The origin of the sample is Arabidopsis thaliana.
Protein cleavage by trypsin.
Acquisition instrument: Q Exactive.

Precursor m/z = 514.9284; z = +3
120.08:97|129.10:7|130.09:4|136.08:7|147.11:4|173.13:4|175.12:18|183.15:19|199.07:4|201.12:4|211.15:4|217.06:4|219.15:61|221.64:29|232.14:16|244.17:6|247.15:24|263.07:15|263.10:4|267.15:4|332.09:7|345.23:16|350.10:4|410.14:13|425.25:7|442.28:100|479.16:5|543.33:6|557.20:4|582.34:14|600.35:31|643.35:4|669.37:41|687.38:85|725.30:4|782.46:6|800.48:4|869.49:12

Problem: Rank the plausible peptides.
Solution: VFFDM[+15.9949]SLSGTPIGR
Estimated probability: 99%

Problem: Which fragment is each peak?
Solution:
- imm(F), 120.08
- int SL-CO, 173.13
- y1, 175.12
- int PI-CO, 183.15
- int SL, 201.12
- int PI, 211.15
- a2, 219.15
- y4^2+, 221.64
- y2, 232.14
- b2, 247.15
- int DM[+15.9949], 263.07
- int FD, 263.10
- int DM[+15.9949]S-H2O, 332.09
- y3, 345.23
- int DM[+15.9949]S, 350.10
- int FDM[+15.9949], 410.14
- y4-NH3, 425.25
- y4, 442.28
- y5, 543.33
- y6-H2O, 582.34
- y6, 600.35
- y7-H2O, 669.37
- y7, 687.38
- b6-H2O, 725.30
- y8-H2O, 782.46
- y9-H2O, 869.49